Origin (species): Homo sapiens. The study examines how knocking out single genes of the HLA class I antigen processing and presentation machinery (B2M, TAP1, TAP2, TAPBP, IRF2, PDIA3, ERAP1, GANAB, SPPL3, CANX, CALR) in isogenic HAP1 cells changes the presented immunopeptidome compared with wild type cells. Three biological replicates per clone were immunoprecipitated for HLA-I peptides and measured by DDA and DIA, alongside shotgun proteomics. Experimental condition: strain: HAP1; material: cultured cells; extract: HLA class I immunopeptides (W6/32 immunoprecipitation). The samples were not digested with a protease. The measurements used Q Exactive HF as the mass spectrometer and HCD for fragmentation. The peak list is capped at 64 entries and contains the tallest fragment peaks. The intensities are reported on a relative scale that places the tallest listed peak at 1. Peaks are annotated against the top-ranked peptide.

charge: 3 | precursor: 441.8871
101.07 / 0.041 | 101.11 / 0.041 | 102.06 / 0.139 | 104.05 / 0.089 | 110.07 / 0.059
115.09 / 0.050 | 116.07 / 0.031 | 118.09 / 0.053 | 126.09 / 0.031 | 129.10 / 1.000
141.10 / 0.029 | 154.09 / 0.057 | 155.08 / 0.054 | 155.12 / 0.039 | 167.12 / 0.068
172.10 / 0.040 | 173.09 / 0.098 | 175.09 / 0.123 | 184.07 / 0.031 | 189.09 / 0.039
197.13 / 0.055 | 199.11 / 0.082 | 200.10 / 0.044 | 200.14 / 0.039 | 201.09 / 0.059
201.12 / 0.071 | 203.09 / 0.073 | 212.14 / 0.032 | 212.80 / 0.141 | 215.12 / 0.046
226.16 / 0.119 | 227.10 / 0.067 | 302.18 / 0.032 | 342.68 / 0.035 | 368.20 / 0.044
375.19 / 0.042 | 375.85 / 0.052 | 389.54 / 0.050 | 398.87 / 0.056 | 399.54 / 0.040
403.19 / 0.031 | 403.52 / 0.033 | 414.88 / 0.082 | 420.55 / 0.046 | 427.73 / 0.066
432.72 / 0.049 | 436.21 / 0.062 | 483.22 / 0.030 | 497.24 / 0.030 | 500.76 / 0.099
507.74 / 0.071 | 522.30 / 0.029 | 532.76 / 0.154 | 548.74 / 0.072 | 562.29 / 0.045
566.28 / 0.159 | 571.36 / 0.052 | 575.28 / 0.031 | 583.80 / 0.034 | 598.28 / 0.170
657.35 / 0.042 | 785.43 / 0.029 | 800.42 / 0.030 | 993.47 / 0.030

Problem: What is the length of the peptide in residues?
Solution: Length: 11 residues.

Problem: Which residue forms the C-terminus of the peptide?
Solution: Valine, written V.

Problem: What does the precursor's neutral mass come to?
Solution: The value is 1322.639 Da, the product of (m/z − 1.00728) and 3.

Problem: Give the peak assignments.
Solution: 118.09 = y1 | 368.20 = y6 2+ | 432.72 = y7 2+ | 993.47 = y8 | 497.24 = y8 2+ | 532.76 = y9 2+ | 598.28 = y10 2+ | 201.12 = y2-CH4SO | 800.42 = y7-CH4SO | 500.76 = y9-CH4SO 2+ | 566.28 = y10-CH4SO 2+ | 101.11 = a1 | 420.55 = p-CH4SO 3+ | 436.21 = p-NH3 3+ | 102.06 = immonium E | 104.05 = immonium M

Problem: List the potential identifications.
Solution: KMAEEDRKAM(ox)V
Match probability: 0.99

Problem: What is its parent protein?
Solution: Pre-mRNA-splicing factor ATP-dependent RNA helicase DHX16 (DHX16, O60231), residues 213 to 223.

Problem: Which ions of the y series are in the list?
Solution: y1, y6, y7, y8, y9 and y10.

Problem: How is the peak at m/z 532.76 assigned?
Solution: m/z 532.76 is due to y9 2+, that is, the last 9 residues (AEEDRKAMV), charge 2+.

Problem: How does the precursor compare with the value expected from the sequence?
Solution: The calculated m/z comes out at 441.8847, for an error of +5.4 ppm.